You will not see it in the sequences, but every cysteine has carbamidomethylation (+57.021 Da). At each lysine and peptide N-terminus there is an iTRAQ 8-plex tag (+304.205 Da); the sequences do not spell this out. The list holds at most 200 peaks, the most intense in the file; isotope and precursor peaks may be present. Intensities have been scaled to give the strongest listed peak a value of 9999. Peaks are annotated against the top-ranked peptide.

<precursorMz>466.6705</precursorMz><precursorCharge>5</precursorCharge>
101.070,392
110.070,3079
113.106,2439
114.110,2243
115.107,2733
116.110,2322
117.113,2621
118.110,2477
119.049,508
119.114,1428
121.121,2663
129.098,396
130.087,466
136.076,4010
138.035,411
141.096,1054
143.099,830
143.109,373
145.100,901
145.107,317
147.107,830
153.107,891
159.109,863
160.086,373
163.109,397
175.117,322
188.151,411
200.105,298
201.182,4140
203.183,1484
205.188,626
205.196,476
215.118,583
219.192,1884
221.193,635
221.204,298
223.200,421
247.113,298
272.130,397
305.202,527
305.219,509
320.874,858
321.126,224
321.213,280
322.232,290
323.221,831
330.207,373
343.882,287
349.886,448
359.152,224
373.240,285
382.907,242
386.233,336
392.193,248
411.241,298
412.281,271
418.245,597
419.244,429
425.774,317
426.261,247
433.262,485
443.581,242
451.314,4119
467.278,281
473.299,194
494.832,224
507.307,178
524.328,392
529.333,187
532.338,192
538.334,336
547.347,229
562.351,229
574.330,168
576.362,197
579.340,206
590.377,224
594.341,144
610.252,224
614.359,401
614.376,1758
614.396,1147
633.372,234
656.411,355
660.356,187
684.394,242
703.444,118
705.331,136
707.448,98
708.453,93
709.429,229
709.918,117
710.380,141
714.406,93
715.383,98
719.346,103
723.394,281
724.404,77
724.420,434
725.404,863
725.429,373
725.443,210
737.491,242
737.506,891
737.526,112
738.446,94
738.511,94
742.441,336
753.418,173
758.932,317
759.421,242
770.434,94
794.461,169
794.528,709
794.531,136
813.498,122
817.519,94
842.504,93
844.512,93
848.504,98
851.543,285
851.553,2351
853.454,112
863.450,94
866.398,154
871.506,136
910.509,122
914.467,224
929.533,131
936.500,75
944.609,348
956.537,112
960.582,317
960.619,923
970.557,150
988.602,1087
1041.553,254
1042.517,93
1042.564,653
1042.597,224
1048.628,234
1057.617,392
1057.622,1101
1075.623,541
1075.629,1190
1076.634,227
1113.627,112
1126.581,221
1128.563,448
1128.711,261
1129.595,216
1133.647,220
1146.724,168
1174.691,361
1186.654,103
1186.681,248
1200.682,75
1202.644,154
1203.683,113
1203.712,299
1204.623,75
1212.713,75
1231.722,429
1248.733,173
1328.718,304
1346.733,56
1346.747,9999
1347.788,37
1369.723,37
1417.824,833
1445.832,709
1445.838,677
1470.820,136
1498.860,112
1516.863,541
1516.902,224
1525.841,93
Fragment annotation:
451.314  y1 +K
614.376  y2 +Y
742.441  y3 +Q
737.506  b1 +K
794.528  b2 +G
851.553  b3 +G
988.602  b4 +H
330.207  b4^3+
1075.629  b5 +S
538.334  b5^2+
1174.691  b6 +V
1231.722  b7 +G
411.241  b7^3+
1346.747  b8 +D
1445.832  b9 +V
1516.863  b10 +A
758.932  b10^2+
794.461  b11^2+ +A
724.420  y3-H2O
725.404  y3-NH3
1057.622  b5-H2O
579.340  b6-NH3^2+
1328.718  b8-H2O
714.406  b9-H2O^2+
1498.860  b10-H2O
1417.824  a9
359.152  int. SVGD
101.070  imm. Q
110.070  imm. H
136.076  imm. Y
113.106  reporter ion
114.110  reporter ion
115.107  reporter ion
116.110  reporter ion
117.113  reporter ion
118.110  reporter ion
119.114  reporter ion
121.121  reporter ion
725.429  y3-H2O isotope
738.511  b1 isotope
1076.634  b5 isotope
Putative IDs:
- KGGHSVGDVAAQYK (very strong)
Mods: only the fixed ones
Formula: C82[13C]21H169N28[15N]3O29
Calculated mass: 2328.3318 Da
Error: -6.7 ppm
Intensity explained: 55%
Bonds covered: 13 of 13
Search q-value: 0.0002
Observed mass: 2328.316 Da

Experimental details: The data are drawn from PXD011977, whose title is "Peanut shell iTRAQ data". Taxonomy: Arachis hypogaea. Conditions of this sample: run type: fraction series; material: shell; extract: high-pH reversed-phase peptide fraction; itraq channels: mixed treatment conditions. Enzymatic digestion was performed using trypsin. The spectra were recorded on TripleTOF 5600.